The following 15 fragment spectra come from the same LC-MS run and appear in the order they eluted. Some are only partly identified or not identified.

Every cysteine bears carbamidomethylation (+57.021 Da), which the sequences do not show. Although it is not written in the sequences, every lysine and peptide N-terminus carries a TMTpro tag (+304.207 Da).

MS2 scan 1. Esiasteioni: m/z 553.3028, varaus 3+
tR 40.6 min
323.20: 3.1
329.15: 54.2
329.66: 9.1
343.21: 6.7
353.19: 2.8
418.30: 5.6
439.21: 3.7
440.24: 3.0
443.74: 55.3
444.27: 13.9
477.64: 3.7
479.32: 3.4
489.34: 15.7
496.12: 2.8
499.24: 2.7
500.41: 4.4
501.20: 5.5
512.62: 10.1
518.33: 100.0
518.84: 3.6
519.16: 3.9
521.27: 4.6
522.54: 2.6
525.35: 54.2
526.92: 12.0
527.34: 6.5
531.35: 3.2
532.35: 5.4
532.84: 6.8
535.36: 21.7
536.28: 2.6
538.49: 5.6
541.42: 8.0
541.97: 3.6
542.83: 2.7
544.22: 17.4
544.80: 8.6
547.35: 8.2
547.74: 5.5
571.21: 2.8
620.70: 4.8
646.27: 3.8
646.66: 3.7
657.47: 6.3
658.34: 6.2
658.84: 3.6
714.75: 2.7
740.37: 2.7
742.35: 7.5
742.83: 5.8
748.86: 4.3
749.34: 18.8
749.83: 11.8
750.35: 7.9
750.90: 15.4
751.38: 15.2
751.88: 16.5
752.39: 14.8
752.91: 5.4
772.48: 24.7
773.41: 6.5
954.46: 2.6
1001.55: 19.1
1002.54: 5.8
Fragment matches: [(443.74, "y8++ or b6++"), (329.15, "y6++"), (772.48, "y7 or b5"), (1001.55, "b7 or y9"), (489.34, "b2"), (547.35, "parent-H2O+++"), (343.21, "y3"), (418.30, "b1"), (499.24, "y4")]
Putative peptide: LAPADNDGTRPAR
Reliability: 99%

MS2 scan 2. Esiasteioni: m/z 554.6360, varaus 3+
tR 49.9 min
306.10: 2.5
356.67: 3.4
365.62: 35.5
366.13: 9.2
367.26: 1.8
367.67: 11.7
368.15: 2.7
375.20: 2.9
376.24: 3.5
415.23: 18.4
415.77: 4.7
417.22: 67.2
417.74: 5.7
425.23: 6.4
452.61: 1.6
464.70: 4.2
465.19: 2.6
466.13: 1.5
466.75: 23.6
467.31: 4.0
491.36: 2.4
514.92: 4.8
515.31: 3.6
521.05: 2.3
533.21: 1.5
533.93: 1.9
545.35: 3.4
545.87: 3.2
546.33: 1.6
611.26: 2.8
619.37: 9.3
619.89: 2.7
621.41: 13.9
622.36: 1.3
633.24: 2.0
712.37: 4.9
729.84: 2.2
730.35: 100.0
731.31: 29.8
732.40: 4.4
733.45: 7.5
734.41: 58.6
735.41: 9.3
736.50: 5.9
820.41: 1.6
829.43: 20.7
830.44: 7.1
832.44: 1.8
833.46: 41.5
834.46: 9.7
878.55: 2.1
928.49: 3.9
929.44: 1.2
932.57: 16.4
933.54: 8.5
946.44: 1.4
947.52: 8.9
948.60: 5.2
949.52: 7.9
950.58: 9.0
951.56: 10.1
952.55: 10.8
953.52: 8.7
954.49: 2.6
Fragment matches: [(730.35, "y7"), (417.22, "b6++"), (734.41, "b5"), (833.46, "b6"), (365.62, "y7++"), (731.31, "y7 isotope"), (466.75, "b7++"), (829.43, "y8"), (415.23, "y8++ or y13+++"), (932.57, "b7"), (621.41, "b4"), (367.67, "b5++"), (834.46, "b6 isotope"), (619.37, "b10++"), (735.41, "b5 isotope"), (933.54, "b7 isotope"), (830.44, "y8 isotope"), (425.23, "y4"), (712.37, "y7-H2O"), (464.70, "y9++"), (928.49, "y9"), (633.24, "y6"), (622.36, "b4 isotope"), (929.44, "y9 isotope")]
Putative peptide: DSGGLVVPAHPHAT
Reliability: 99%

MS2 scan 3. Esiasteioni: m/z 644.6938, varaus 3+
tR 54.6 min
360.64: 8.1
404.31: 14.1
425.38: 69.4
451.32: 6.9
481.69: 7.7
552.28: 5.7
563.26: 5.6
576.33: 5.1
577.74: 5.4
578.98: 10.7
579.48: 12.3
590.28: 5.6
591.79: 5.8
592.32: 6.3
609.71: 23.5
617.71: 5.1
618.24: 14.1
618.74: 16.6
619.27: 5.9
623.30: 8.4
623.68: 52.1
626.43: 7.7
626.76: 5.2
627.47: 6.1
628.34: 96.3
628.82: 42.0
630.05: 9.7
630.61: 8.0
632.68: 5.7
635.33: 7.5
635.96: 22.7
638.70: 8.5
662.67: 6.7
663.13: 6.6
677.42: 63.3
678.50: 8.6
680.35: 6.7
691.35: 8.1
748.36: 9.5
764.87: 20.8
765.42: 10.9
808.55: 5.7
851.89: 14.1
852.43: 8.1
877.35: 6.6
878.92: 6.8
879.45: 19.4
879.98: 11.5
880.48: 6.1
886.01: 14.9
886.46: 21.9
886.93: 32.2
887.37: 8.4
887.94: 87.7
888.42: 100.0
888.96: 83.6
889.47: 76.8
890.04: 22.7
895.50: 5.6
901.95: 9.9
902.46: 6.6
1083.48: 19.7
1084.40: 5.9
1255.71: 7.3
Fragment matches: [(628.34, "y8++"), (425.38, "y4++"), (677.42, "b4"), (764.87, "y11++"), (1083.48, "b8"), (879.45, "b11++"), (404.31, "b1"), (748.36, "b5"), (678.50, "b4 isotope"), (638.70, "parent-H2O+++"), (1255.71, "y8"), (1084.40, "b8 isotope")]
Putative peptide: VTGN[+0.9840]AYGDEIKR
Reliability: 95%

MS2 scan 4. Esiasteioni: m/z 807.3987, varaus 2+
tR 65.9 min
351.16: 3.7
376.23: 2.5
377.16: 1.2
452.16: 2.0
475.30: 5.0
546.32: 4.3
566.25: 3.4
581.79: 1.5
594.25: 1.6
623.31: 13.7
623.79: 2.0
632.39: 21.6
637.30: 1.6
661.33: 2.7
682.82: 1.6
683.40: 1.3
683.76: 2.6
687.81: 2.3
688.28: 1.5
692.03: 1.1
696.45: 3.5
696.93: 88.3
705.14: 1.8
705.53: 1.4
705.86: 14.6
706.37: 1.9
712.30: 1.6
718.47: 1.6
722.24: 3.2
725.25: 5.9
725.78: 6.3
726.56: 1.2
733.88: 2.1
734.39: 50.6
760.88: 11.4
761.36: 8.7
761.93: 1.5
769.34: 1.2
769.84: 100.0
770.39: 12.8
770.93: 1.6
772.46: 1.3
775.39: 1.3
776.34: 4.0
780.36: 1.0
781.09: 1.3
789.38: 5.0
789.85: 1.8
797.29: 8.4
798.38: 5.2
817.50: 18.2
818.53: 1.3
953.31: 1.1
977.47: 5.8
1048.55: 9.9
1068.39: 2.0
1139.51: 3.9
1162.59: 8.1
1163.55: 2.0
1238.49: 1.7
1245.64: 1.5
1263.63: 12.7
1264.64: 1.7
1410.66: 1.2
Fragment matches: [(817.50, "b6"), (1263.63, "b10"), (1048.55, "b8"), (797.29, "y8"), (1162.59, "b9"), (977.47, "b7"), (475.30, "b2"), (789.38, "a6"), (546.32, "b3"), (1139.51, "y12"), (351.16, "y4"), (566.25, "y6"), (661.33, "b4"), (376.23, "b1"), (1163.55, "b9 isotope"), (1264.64, "b10 isotope"), (818.53, "b6 isotope")]
Putative peptide: AVADGVCANTFGAG
Reliability: 99%

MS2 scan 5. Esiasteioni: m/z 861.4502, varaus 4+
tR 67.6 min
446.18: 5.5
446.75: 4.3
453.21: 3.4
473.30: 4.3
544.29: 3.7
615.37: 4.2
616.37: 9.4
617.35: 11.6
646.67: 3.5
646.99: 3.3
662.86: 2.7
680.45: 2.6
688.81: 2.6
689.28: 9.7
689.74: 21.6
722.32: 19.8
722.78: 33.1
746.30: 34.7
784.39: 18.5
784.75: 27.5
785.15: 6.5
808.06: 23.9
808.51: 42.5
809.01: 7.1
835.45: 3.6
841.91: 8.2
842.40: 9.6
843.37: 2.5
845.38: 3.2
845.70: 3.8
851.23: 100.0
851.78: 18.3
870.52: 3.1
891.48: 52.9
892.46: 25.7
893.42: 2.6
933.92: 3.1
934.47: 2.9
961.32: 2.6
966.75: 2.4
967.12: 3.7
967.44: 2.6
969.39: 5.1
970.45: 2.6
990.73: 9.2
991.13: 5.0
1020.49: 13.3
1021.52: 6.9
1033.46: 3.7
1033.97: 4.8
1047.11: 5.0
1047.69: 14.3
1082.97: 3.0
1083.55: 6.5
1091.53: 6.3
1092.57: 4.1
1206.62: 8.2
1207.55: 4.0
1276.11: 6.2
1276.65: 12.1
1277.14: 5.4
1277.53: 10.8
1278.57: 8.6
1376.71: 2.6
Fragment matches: [(851.23, "b20+++"), (891.48, "y9"), (808.51, "b19+++"), (746.30, "b17+++"), (722.78, "b16+++"), (784.75, "b18+++"), (892.46, "y9 isotope"), (689.74, "b15+++"), (1020.49, "y10"), (1276.65, "b20++"), (990.73, "b24+++"), (1206.62, "y12"), (1021.52, "y10 isotope"), (1091.53, "y11"), (1092.57, "y11 isotope"), (1207.55, "y12 isotope"), (544.29, "y6"), (1033.46, "b15++"), (688.81, "y14++"), (1376.71, "y14")]
Putative peptide: RIEELHLETQNAQAQVADAEPSYAGLGAR isolated at M+1
Reliability: 80%
Alternatives: RIEELHLETQN[+0.9840]AQAQVADAEPSYAGLGAR (confidence 10%)
A deamidated peptide is hard to tell from a heavier isotope of the unmodified one.

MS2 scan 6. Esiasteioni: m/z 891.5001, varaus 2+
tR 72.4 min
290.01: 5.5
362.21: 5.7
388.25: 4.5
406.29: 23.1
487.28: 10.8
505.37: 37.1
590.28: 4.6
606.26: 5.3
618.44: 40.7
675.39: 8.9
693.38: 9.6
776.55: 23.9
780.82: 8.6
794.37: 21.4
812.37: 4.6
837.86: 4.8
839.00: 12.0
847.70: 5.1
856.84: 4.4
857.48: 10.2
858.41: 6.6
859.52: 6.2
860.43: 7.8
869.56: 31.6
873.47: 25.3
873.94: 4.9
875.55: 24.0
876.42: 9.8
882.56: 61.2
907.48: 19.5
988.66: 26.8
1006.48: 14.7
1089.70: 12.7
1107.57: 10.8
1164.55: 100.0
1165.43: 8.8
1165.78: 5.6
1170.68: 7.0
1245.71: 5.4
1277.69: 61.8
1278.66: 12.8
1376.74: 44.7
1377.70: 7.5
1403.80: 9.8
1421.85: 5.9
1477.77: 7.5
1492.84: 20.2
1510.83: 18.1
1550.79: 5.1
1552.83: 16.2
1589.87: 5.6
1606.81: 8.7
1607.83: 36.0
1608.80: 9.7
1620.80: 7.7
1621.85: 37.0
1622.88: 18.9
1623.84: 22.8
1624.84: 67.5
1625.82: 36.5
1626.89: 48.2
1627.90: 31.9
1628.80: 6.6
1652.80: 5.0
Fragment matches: [(1164.55, "y12"), (1277.69, "y13"), (882.56, "parent-H2O++"), (1376.74, "y14"), (618.44, "b3"), (505.37, "b2"), (1607.83, "b14"), (988.66, "b7"), (875.55, "b6"), (776.55, "b5"), (406.29, "b1"), (794.37, "y8"), (1492.84, "b13"), (907.48, "y9"), (1006.48, "y10"), (1278.66, "y13 isotope"), (1089.70, "b8"), (1107.57, "y11"), (487.28, "b2-H2O"), (857.48, "b6-H2O"), (876.42, "b6 isotope"), (1403.80, "b12-H2O"), (1608.80, "b14 isotope"), (693.38, "y7"), (675.39, "b4"), (1165.43, "y12 isotope"), (1377.70, "y14 isotope"), (858.41, "b6-H2O isotope"), (1421.85, "b12"), (1589.87, "b14-H2O"), (1245.71, "b10-H2O"), (606.26, "y6"), (847.70, "a6")]
Putative peptide: TVIGTVLTSSSAAN[+0.9840]R
Reliability: 99%

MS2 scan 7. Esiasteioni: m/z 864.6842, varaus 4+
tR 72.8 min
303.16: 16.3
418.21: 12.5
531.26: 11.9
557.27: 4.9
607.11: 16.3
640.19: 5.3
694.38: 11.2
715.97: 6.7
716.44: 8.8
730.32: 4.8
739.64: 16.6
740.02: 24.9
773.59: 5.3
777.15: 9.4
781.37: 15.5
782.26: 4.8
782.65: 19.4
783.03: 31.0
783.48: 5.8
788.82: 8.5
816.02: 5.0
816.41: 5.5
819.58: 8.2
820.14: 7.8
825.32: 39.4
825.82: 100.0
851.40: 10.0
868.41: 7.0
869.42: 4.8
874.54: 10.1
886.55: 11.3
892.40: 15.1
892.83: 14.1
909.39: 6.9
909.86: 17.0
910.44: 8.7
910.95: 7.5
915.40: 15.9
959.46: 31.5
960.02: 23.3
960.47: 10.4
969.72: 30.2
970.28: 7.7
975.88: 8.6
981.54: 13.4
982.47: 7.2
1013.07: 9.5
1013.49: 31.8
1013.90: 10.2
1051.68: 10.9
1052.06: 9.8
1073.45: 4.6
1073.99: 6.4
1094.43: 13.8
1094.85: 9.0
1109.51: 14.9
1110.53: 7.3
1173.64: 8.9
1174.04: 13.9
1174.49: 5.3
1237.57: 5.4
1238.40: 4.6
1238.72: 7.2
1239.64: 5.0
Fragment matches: [(825.82, "b22+++"), (1013.49, "b27+++ or y29+++"), (959.46, "b16++"), (783.03, "b21+++"), (740.02, "y21+++ or b20+++"), (909.86, "b15++"), (607.11, "b15+++"), (303.16, "y2"), (781.37, "y6"), (892.40, "b24+++"), (1109.51, "y9"), (1174.04, "b21++"), (1094.43, "b29+++"), (981.54, "y8"), (418.21, "y3"), (531.26, "y4"), (694.38, "y5"), (1051.68, "b28+++"), (874.54, "b14++"), (851.40, "y7-NH3"), (1110.53, "y9 isotope"), (982.47, "y8 isotope"), (868.41, "y7"), (1073.99, "b19++"), (1237.57, "b22++"), (782.26, "y6 isotope"), (869.42, "y7 isotope")]
Putative peptide: LPHDGSIVDEHGSVAVGGNAEQISSYLDQR isolated at M+1
Reliability: 95%

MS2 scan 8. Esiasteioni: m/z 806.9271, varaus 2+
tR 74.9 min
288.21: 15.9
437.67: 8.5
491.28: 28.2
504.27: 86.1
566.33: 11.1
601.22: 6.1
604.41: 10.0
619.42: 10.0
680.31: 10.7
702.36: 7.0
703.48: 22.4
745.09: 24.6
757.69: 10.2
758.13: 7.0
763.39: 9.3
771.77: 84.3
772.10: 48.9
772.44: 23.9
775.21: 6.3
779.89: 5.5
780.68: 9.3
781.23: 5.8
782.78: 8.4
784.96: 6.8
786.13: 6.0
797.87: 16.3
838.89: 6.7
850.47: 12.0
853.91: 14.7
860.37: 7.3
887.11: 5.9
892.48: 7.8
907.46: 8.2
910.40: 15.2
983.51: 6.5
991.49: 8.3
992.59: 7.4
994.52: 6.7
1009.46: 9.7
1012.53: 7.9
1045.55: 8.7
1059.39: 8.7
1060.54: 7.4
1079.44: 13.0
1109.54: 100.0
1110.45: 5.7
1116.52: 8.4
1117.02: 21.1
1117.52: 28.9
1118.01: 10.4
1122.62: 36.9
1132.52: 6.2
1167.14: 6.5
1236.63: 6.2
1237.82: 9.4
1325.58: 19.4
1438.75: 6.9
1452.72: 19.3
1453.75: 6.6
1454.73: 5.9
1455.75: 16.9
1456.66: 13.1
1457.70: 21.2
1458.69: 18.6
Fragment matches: [(1109.54, "b8"), (504.27, "y4"), (1122.62, "y10"), (491.28, "b2"), (703.48, "b4"), (1325.58, "b10"), (797.87, "parent-H2O++"), (288.21, "y2"), (910.40, "y8"), (850.47, "b5"), (604.41, "b3"), (619.42, "y5 or y11++"), (1009.46, "y9"), (763.39, "y7"), (991.49, "y9-H2O"), (907.46, "b6"), (892.48, "y8-H2O"), (1438.75, "b11"), (994.52, "b7"), (601.22, "y5-H2O"), (1110.45, "b8 isotope")]
Putative peptide: ADLVFGSN[+0.9840]SELR
Reliability: 99%

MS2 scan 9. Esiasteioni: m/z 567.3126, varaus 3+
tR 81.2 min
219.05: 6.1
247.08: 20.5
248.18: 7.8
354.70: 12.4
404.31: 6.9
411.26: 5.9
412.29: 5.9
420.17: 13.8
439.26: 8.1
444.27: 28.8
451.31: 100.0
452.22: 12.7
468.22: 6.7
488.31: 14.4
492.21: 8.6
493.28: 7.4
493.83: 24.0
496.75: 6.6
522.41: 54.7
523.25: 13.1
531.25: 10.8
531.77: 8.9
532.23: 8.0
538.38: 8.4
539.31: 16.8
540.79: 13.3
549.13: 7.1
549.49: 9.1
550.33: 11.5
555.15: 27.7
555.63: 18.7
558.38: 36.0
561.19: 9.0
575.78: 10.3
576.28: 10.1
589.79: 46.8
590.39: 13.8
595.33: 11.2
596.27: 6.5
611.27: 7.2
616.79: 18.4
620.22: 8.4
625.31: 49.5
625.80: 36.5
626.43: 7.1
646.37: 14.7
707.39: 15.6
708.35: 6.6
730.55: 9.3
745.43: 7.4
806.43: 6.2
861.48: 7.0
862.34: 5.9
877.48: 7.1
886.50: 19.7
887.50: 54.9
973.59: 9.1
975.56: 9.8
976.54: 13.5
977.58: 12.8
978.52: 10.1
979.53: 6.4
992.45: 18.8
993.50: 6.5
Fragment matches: [(558.38, "b3-H2O"), (992.45, "y9"), (707.39, "b4"), (540.79, "b8++"), (595.33, "b9-H2O++"), (531.25, "b8-H2O++"), (576.28, "b3"), (561.19, "parent-H2O+++"), (492.21, "y4"), (620.22, "y5"), (439.26, "b6++"), (877.48, "b6"), (861.48, "y8-H2O"), (708.35, "b4 isotope"), (496.75, "y9++"), (993.50, "y9 isotope")]
Putative peptide: AAEMLGTTQGFLR isolated at M+1
Reliability: 45%
Alternatives: anything else (confidence 55%)

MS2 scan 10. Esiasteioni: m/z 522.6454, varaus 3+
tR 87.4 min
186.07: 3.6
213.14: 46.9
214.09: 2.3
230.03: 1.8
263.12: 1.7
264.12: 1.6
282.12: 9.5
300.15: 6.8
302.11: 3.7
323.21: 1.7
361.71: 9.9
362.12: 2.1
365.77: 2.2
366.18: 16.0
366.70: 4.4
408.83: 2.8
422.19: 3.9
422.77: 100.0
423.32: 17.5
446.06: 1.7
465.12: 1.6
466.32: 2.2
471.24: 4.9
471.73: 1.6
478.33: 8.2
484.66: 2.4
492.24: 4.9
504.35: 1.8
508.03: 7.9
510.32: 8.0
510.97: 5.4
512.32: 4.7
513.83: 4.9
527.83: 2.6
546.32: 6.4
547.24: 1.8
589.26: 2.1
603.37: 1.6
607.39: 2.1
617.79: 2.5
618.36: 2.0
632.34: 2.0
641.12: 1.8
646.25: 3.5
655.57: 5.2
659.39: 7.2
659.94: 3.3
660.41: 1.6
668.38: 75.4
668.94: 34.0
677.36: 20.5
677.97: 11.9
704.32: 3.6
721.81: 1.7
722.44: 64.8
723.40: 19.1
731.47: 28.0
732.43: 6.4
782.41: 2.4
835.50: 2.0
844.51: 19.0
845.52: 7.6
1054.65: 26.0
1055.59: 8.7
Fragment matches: [(422.77, "b6++"), (668.38, "b11-H2O++"), (722.44, "y7"), (213.14, "y2"), (731.47, "b5"), (1054.65, "b8"), (677.36, "b11++"), (723.40, "y7 isotope"), (844.51, "b6"), (366.18, "b5++"), (1055.59, "b8 isotope"), (845.52, "b6 isotope"), (732.43, "b5 isotope"), (546.32, "b3"), (512.32, "y5"), (527.83, "b8++"), (607.39, "y6-H2O"), (835.50, "y8"), (547.24, "b3 isotope"), (603.37, "b4")]
Putative peptide: AGIGQLPIPTTPP
Reliability: 99%

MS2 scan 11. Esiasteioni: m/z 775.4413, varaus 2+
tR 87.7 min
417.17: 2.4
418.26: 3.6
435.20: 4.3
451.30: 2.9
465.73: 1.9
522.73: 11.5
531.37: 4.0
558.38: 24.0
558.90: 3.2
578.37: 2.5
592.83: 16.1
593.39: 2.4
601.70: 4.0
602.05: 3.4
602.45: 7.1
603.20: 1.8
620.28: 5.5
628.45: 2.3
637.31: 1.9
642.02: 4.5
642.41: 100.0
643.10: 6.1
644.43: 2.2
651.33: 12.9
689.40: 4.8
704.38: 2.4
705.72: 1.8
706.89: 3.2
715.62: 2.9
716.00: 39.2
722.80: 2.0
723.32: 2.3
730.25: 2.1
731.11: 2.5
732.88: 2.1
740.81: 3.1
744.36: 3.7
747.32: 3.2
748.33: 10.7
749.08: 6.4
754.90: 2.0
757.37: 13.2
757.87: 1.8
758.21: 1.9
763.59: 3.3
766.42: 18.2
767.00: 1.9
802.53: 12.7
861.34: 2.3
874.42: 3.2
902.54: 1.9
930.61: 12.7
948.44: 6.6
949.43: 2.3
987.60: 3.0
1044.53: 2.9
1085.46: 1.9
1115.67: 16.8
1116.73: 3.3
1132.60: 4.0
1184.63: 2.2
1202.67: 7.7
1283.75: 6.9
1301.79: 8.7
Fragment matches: [(766.42, "parent-H2O++"), (1115.67, "b10"), (930.61, "b7"), (802.53, "b5"), (748.33, "y9"), (1301.79, "b12"), (1202.67, "b11"), (602.45, "b3"), (1283.75, "b12-H2O"), (948.44, "y11"), (620.28, "y7"), (689.40, "b4"), (435.20, "y4"), (1132.60, "y13"), (531.37, "b2"), (418.26, "b1"), (1116.73, "b10 isotope"), (987.60, "b8"), (1044.53, "b9"), (417.17, "y4-H2O"), (949.43, "y11 isotope"), (861.34, "y10"), (1184.63, "b11-H2O"), (730.25, "y9-H2O")]
Putative peptide: LLASLGAGGASVET
Reliability: 99%

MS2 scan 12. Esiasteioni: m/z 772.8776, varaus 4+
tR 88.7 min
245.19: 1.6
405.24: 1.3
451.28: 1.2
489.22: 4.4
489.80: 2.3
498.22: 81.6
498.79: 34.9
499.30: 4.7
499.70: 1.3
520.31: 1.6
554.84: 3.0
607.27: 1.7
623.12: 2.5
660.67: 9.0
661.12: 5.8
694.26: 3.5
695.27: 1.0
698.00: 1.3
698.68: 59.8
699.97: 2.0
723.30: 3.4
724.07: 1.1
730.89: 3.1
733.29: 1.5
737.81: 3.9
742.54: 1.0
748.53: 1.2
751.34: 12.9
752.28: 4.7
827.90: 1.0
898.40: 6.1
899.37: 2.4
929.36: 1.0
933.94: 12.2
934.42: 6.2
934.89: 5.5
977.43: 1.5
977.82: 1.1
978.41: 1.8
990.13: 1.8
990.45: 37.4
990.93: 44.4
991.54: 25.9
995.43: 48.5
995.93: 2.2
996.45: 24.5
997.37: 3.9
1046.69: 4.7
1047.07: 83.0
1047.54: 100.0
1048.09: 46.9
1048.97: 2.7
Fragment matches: [(1047.07, "b17++"), (498.22, "y9++"), (995.43, "y9"), (990.93, "b16++"), (751.34, "y7"), (933.94, "b15++"), (898.40, "y8"), (752.28, "y7 isotope"), (694.26, "y6"), (554.84, "y10++"), (899.37, "y8 isotope"), (695.27, "y6 isotope")]
Putative peptide: LAEAGAYGVTFHDDDLIPFGSSDTER isolated at M+1
Reliability: 90%

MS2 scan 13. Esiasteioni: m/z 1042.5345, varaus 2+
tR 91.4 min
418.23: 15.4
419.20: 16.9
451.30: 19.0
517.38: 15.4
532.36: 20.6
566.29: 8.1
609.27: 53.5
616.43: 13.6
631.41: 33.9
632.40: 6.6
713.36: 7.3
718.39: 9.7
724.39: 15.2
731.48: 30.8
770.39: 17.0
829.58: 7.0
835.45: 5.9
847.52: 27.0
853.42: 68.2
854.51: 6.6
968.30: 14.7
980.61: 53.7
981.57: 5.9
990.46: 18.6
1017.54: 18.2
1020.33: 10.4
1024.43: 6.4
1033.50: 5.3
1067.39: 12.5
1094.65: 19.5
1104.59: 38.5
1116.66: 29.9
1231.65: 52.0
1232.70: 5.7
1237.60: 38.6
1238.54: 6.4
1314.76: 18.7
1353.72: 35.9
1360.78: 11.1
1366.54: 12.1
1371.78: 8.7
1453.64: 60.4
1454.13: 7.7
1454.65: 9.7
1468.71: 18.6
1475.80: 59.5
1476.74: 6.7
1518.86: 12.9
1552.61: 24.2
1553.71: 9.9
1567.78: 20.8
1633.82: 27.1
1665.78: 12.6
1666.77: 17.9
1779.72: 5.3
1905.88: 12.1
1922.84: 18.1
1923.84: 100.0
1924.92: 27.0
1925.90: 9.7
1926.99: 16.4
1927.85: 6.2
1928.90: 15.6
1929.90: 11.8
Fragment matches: [(853.42, "y6"), (1453.64, "y12"), (1475.80, "b11"), (609.27, "y4"), (1231.65, "b9"), (1237.60, "y10"), (631.41, "b3"), (1116.66, "b8"), (847.52, "b5"), (1552.61, "y13"), (532.36, "b2"), (1017.54, "b7"), (419.20, "b1"), (724.39, "y5"), (968.30, "y7"), (1665.78, "y14"), (1067.39, "y8"), (1366.54, "y11"), (1360.78, "b10"), (1553.71, "y13 isotope"), (718.39, "b4"), (829.58, "b5-H2O"), (1476.74, "b11 isotope"), (854.51, "y6 isotope"), (632.40, "b3 isotope"), (1238.54, "y10 isotope"), (835.45, "y6-H2O"), (1232.70, "b9 isotope"), (1033.50, "parent-H2O++")]
Putative peptide: NLVSEGLVDEDTFWR
Reliability: 99%

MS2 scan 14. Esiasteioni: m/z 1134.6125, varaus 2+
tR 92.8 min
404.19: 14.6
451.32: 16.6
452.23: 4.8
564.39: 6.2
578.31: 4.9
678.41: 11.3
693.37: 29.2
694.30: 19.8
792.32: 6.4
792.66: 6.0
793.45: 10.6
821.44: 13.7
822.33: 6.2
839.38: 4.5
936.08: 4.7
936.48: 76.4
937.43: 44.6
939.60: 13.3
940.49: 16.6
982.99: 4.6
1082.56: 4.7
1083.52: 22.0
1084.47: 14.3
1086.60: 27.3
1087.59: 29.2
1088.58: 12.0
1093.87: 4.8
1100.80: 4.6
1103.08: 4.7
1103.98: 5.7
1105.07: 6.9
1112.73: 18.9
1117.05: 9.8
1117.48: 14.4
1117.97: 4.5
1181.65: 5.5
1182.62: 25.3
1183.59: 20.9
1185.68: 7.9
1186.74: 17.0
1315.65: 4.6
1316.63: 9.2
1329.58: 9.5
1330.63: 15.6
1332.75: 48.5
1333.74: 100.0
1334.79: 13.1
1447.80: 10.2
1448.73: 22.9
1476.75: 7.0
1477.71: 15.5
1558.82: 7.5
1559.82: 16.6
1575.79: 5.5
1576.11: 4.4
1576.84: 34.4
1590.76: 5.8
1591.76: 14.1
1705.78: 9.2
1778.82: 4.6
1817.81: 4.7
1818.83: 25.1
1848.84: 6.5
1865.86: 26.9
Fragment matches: [(936.48, "b6"), (1332.75, "y8"), (937.43, "b6 isotope"), (693.37, "b4"), (1086.60, "y6"), (1182.62, "b8"), (1448.73, "a10"), (1083.52, "b7"), (1183.59, "b8 isotope"), (451.32, "y1"), (404.19, "b1"), (1084.47, "b7 isotope"), (821.44, "b5"), (939.60, "y5"), (678.41, "y3"), (793.45, "a5"), (1447.80, "y9"), (1329.58, "b9"), (1185.68, "y7"), (1558.82, "y10-NH3"), (1476.75, "b10"), (564.39, "y2"), (822.33, "b5 isotope"), (792.66, "y4"), (1590.76, "b11"), (1575.79, "y10"), (578.31, "b3"), (452.23, "y1 isotope"), (1817.81, "b13"), (1315.65, "y8-NH3")]
Putative peptide: VSSDQN[+0.9840]FVFFNNLK
Reliability: 99%

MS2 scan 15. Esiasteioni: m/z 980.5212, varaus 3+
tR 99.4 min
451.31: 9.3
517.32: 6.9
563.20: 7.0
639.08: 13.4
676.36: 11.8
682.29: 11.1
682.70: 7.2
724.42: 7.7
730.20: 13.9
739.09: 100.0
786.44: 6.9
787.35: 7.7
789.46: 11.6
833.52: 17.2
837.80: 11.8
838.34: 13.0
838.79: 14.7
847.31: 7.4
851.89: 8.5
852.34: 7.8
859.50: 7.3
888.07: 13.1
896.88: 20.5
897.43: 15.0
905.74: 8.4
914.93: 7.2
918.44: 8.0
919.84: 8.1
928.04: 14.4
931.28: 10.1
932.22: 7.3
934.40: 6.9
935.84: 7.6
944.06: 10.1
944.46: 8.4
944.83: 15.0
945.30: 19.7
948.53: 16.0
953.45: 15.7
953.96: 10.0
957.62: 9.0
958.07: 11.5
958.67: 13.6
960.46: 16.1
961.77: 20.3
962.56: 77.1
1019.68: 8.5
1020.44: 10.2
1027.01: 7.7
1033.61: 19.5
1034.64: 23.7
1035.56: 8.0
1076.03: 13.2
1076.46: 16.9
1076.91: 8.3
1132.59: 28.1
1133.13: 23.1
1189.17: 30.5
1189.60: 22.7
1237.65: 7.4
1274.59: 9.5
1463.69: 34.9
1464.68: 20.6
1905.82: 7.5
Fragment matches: [(739.09, "b11++"), (1463.69, "y15"), (1189.17, "b19++"), (1132.59, "b18++"), (1464.68, "y15 isotope"), (1076.46, "b17++"), (639.08, "b9++"), (676.36, "y8"), (789.46, "y9"), (682.29, "b10++"), (1274.59, "b21++"), (851.89, "b13++"), (787.35, "b12++"), (1027.01, "b16++"), (1237.65, "y13"), (563.20, "y7")]
Putative peptide: VREGVGNLFSLPEGYEVILGNGGSTA
Reliability: 90%

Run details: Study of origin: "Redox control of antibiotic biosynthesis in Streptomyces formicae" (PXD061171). Sample source (organism): Streptomyces formicae. Conditions of this sample: material: whole-cell biomass; medium: SFM agar; time: 5 days growth. Protease for the digest: trypsin. Spectra from Orbitrap Eclipse, fragmentation method CID. Fragment m/z values are accurate only to about 0.5.